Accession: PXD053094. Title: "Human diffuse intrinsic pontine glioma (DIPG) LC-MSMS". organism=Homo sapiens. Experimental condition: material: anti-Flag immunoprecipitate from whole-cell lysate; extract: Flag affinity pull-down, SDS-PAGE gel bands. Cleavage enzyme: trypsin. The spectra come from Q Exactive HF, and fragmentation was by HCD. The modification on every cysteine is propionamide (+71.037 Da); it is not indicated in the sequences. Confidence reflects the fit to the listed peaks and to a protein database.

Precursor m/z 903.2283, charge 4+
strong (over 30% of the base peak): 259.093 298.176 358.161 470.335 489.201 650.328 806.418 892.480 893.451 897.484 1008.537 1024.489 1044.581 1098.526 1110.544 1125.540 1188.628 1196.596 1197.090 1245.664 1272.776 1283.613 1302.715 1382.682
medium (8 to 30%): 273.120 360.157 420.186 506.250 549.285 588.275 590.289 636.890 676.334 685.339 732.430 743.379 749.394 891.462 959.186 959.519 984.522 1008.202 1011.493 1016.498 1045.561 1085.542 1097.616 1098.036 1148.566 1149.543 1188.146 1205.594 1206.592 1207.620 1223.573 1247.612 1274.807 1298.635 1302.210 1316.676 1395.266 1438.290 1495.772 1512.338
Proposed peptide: MVEEVFSNAIDCLSDEDKKLPQVEHVLPLLK, fairly confident
PTMs: only the fixed ones
Calculated mass: 3608.8470 Da
Explained intensity: 24%
Cleavages seen: 10 of 30
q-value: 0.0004
Source protein: Exosome RNA helicase MTR4 (MTREX, P42285)
Position in protein: 419-449
Observed mass: 3608.884 Da
Marked peaks: 470.335 -> y4, 1272.776 -> y11, 636.890 -> y11(2+), 1044.581 -> y18(2+), 1188.146 -> y20(2+), 1245.664 -> y21(2+), 1302.210 -> y22(2+), 1438.290 -> y25(2+), 959.186 -> y25(3+), 1008.202 -> y26(3+), 360.157 -> b3, 489.201 -> b4, 588.275 -> b5, 959.519 -> y25(3+) 13C, 1008.537 -> y26(3+) 13C, 1302.715 -> y22(2+) 13C